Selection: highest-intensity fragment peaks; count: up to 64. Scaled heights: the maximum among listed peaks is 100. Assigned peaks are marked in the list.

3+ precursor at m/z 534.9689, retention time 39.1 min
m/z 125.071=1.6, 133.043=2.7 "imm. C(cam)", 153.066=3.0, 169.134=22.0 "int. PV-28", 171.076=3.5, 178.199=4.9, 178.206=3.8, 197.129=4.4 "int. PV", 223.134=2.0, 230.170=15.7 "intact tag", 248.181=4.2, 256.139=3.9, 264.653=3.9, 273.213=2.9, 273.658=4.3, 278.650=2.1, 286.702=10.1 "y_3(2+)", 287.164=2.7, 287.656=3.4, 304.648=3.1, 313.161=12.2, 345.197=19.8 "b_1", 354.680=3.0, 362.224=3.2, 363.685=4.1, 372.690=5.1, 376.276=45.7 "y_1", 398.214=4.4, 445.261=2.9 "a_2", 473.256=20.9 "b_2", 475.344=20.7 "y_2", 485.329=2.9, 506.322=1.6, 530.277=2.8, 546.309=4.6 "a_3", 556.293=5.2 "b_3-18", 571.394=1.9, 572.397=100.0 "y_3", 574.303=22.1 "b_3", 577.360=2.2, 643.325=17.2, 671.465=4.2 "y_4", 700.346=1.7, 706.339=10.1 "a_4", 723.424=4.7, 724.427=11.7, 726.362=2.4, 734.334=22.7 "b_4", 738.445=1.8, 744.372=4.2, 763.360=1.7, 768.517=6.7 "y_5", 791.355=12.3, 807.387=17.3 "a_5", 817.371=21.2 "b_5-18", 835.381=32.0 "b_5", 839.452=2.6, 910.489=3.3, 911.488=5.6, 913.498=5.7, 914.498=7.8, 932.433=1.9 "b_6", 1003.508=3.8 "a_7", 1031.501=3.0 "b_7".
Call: [+229.1629]-DQTC[+57.0215]TPVPVK[+229.1629]
Chance of being right: 0.99
Modifications: a TMT 6/10/11-plex tag on the N-terminus, carbamidomethylation on C4 and a TMT 6/10/11-plex tag on K10
Precursor error: -0.3 ppm
Backbone bonds with an ion: 9 of 9
Protein match: Dihydropyrimidinase (Dpys, Q9EQF5)
Residues: 480-489
Taxon: Mus musculus
Observed mass: 1601.885 Da

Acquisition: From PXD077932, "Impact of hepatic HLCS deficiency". Species: Mus musculus. Conditions of this sample: run type: fraction series; material: liver; genotype: Hlcs floxed; time: 24 h fasted; tmt mix: eGFP-injected control and iCre-injected Hlcs liver knockout; fraction: 14. The peptides result from digestion with trypsin. The measurements used Orbitrap Fusion Lumos as the mass spectrometer and HCD for fragmentation.